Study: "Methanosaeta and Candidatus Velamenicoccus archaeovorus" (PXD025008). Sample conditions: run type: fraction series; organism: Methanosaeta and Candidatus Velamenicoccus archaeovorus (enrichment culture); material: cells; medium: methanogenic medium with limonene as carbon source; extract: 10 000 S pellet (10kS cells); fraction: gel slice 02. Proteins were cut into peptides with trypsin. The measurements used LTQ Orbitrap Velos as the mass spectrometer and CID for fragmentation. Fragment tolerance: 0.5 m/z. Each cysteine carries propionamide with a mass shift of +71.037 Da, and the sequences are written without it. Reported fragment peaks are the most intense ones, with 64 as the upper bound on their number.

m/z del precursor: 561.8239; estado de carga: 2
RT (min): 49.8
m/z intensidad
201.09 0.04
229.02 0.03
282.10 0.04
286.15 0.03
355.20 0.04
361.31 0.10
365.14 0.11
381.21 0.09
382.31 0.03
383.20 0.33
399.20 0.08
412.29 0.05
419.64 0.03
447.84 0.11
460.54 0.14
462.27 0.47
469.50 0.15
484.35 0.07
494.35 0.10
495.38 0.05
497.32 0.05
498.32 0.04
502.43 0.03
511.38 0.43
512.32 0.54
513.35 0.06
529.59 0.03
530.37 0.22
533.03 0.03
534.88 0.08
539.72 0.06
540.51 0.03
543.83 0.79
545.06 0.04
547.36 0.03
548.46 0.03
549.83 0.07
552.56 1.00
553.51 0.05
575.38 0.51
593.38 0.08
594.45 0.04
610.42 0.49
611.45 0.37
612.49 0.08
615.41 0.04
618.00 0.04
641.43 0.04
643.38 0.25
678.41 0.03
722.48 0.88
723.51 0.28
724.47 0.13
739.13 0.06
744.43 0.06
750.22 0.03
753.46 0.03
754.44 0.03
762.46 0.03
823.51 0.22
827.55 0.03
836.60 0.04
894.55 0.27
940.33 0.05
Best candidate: EVATFITTLK 99%
Modified residues: none
Calculated mass: 1121.6332 Da
Backbone bonds with an ion: 7 of 9
Measured neutral mass: 1121.633 Da
Residues whose order the peaks leave open: T8-K10
Peaks accounted for: 361.31 is y3; 462.27 is y4; 575.38 is y5; 722.48 is y6; 823.51 is y7; 412.29 is y7++; 894.55 is y8; 447.84 is y8++; 497.32 is y9++; 762.46 is b7; 282.10 is b3-H2O; 383.20 is b4-H2O; 530.37 is b5-H2O; 643.38 is b6-H2O; 744.43 is b7-H2O; 201.09 is a2; 552.56 is p-H2O++; 723.51 is y6 isotope